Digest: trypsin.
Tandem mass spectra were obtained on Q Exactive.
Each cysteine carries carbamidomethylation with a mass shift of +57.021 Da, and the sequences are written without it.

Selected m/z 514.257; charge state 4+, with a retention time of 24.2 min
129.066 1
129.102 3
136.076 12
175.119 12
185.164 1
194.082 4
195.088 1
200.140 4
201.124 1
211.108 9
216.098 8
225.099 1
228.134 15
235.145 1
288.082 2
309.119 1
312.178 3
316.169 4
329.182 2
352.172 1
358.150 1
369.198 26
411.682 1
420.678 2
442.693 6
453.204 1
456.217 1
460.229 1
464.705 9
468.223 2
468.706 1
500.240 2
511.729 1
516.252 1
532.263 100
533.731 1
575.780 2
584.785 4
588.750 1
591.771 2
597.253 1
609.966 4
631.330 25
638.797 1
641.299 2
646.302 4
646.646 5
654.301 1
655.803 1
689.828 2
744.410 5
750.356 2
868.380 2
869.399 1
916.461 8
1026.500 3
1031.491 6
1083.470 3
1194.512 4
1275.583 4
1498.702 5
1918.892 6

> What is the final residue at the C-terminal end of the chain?
Arginine, symbol R.

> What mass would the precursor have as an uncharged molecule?
The neutral mass is 2052.999 Da, from (m/z − 1.00728) × 4.

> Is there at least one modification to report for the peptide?
Yes. Mods: deamidation on N10.

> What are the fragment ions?
y1 +R	175.119
y2 +H	312.178
y3 +G	369.198
y4 +Y	532.263
y5 +V	631.330
y5^2	316.169
y6 +I	744.410
y8 +GD	916.461
y9 +N[Deamidated]	1031.491
y9^2	516.252
y13	1498.702
y13^3	500.240
b2 +VQ	228.134
b3 +T	329.182
b12^2	655.803
y3-NH3	352.172
b2-NH3	211.108
a2	200.140
int. GH	195.088
int. LS	201.124
int. TN	216.098
int. SH	225.099
int. N[Deamidated]GD	288.082
int. YGH	358.150
int. SHDK	468.223
Imm-Y	136.076

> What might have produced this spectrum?
VQTNLSHDKN[Deamidated]GDIVYGHR
Assignment confidence: 0.99

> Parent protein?
Merozoite surface protein P92 (PF92, Q8ID66), residues 34 to 51.